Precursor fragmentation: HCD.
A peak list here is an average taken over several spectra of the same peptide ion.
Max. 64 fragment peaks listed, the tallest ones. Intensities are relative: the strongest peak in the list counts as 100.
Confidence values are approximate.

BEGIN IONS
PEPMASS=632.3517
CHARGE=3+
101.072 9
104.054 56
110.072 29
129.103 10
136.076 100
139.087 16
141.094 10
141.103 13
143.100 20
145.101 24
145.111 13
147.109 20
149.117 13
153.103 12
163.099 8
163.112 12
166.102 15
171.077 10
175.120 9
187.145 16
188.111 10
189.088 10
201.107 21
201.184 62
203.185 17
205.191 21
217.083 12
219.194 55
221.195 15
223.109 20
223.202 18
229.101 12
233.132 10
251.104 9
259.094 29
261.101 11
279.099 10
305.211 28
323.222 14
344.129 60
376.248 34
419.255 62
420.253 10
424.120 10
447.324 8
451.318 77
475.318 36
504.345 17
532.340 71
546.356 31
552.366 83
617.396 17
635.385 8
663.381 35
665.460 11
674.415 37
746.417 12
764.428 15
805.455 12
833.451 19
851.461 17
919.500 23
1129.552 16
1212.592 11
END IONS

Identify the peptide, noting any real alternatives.
[+304.2054]-NLMTSYDTLTK[+304.2054] (confidence 99%)

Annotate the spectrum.
Imm-Y (136.08); y2+ (552.37); y1+ (451.32); b2+ (532.34); b1+ (419.26); Imm-M (104.05); b3+ (663.38); cleaved tag (305.21); b5-H2O+ (833.45); a2+ (504.35); b5+ (851.46); b7+ (1129.55); b4+ (764.43); b4-H2O+ (746.42); b8-H2O+ (1212.59); b1+ isotope (420.25); a3+ (635.39)